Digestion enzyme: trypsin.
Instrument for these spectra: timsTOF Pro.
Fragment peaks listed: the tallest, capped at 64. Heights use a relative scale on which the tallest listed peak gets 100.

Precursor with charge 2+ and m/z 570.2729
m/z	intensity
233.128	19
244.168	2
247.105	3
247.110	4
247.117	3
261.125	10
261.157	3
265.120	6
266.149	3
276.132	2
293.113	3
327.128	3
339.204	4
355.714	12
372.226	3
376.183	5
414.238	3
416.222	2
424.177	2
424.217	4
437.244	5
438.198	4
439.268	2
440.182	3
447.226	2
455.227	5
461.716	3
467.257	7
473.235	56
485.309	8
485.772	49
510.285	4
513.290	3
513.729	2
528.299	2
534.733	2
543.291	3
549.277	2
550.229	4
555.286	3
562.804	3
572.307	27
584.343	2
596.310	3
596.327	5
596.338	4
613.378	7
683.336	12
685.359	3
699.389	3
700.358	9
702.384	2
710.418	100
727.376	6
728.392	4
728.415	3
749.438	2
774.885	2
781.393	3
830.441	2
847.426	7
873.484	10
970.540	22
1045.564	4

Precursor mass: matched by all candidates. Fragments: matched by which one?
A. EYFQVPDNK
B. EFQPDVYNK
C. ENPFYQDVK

A; EYFQVPDNK. b and y ions matched to peaks: 9 for A, 2 for B and 0 for C.

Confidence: confident
Marked peaks:
y2+	261.157
a2+	265.120
b2+	293.113
int(PDN)	327.128
y3+	376.183
y7++	424.217
b3+	440.182
y4-H2O+	455.227
y4+	473.235
b4-H2O+	550.229
y5-NH3+	555.286
y5+	572.307
y6-NH3+	683.336
y6+	700.358
y7+	847.426